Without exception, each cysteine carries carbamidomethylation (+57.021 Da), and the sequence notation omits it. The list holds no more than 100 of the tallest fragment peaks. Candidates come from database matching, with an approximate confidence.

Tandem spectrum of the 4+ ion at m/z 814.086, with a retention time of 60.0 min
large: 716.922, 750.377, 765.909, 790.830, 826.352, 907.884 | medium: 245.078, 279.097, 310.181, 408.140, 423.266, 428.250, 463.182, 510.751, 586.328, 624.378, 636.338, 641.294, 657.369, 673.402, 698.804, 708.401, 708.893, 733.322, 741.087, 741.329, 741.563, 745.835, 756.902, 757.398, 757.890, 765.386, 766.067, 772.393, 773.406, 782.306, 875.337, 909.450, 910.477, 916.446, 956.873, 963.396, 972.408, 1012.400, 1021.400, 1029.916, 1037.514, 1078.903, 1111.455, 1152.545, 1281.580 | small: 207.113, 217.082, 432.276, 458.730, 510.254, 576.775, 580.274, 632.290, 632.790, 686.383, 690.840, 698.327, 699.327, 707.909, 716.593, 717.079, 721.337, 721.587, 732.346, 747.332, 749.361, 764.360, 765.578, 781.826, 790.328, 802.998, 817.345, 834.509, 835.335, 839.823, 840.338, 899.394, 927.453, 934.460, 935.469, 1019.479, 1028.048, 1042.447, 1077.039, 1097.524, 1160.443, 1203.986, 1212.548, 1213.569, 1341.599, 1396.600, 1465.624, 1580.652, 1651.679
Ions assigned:
* 310.181 = y2 +ER(+6.02)
* 423.266 = y3 +L
* 586.328 = y4 +Y
* 657.369 = y5 +A
* 772.393 = y6 +D
* 909.450 = y7 +H
* 1037.514 = y8 +Q
* 1152.545 = y9 +D
* 576.775 = y9^2
* 1281.580 = y10 +E
* 641.294 = y10^2
* 1396.600 = y11 +D
* 698.804 = y11^2
* 782.306 = y12^2 +S(+79.97)
* 839.823 = y13^2 +D
* 875.337 = y14^2 +A
* 956.873 = y15^2 +Y
* 1021.400 = y16^2 +E
* 1078.903 = y17^2 +D
* 1160.443 = y18^2 +Y
* 835.335 = y20^3 +PS
* 432.276 = b4
* 636.338 = b6 +GM(+15.99)
* 750.377 = b7 +N
* 934.460 = b9 +PS
* 1097.524 = b10 +Y
* 1212.548 = b11 +D
* 1341.599 = b12 +E
* 510.254 = y8-H2O^2
* 510.751 = y8-NH3^2
* 632.290 = y10-H2O^2
* 632.790 = y10-NH3^2
* 1465.624 = y12-H3PO4
* 733.322 = y12-H3PO4^2
* 1580.652 = y13-H3PO4
* 790.830 = y13-H3PO4^2
* 1651.679 = y14-H3PO4
* 826.352 = y14-H3PO4^2
* 907.884 = y15-H3PO4^2
* 972.408 = y16-H3PO4^2
* 1012.400 = y16-H2O^2
* 1029.916 = y17-H3PO4^2
* 1111.455 = y18-H3PO4^2
* 916.446 = b9-H2O
* 458.730 = b9-H2O^2
* 217.082 = int DE-CO
* 245.078 = int DE
* 279.097 = int YD
* 408.140 = int YDE
* 463.182 = int PSYD
* 935.469 = b9 13C
Candidate: GLK(+4.03)EGM(+15.99)NPSYDEYADS(+79.97)DEDQHDAYLER(+6.02)
Chance of being right: 0.99
Modifications: a SILAC label on K3, oxidation on M6, phosphorylation on S16 and a heavy SILAC label on R27 | Elemental formula: C126[13C]6H188[2H]4N35O57PS | Monoisotopic mass: 3252.3112 Da | Share of listed intensity explained: 54%

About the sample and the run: Organism of origin: Homo sapiens. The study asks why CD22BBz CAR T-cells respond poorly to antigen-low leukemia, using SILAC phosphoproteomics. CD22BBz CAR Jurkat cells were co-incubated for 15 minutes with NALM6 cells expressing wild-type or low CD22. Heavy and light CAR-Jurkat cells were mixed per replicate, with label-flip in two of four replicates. SDS/TCEP lysis, SP3 digestion with Lys-C/trypsin, TiO2 then Fe-NTA phosphopeptide enrichment, high-pH C18 fractionation into 12 concatenated fractions; SILAC (light/medium/heavy) analysed on Q Exactive HF-X. Sample conditions: strain: Jurkat (CD22BBz CAR clone) co-incubated with NALM6; material: cells; time: 15 min co-incubation; extract: phosphopeptides (TiO2 and Fe-NTA enrichment); fraction: high pH fraction 5. The peptides result from digestion with trypsin. Measured on Q Exactive HF-X (HCD).